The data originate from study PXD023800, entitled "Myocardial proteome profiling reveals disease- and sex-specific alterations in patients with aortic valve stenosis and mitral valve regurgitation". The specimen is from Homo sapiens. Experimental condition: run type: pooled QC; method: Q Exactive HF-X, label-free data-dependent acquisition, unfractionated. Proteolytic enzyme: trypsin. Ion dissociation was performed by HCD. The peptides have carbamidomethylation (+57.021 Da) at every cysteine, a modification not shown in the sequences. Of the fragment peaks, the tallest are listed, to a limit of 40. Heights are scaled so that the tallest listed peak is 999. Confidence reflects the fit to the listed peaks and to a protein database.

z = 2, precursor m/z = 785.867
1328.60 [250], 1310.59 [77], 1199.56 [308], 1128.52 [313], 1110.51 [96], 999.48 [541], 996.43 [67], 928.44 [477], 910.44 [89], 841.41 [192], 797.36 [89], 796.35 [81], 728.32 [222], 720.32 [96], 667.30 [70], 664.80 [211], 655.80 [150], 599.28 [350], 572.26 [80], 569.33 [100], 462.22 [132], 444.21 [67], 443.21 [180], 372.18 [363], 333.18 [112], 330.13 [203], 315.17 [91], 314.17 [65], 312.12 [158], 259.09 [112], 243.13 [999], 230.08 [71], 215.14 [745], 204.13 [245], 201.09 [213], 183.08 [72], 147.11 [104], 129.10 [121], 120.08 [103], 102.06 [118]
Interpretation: LEEAEASLEHEEGK
Reliability: almost certain
Chemical formula: C65H103N17O28
Share of listed intensity explained: 91%
Bonds covered: 12 of 13
Measured neutral mass: 1569.719 Da
Stretches of unproven order: L1-E2
Peak identities:
b2: 243.13
a2: 215.14
y9: 999.48
y8: 928.44
b3: 372.18
y5: 599.28
y10: 1128.52
y11: 1199.56
y12: 1328.60
y2: 204.13
y6: 728.32
internal EA: 201.09
y12++: 664.80
internal EEA: 330.13
y7: 841.41
b4: 443.21
internal EEA-H2O: 312.12
y12-H2O++: 655.80
y4: 462.22
y1-H2O: 129.10
E immonium: 102.06
internal EE: 259.09
y3: 333.18
y1: 147.11
y10-H2O: 1110.51
y13-H2O++: 720.32
y3-H2O: 315.17
b5: 572.26
y12-H2O: 1310.59
internal EA-H2O: 183.08
y4-H2O: 444.21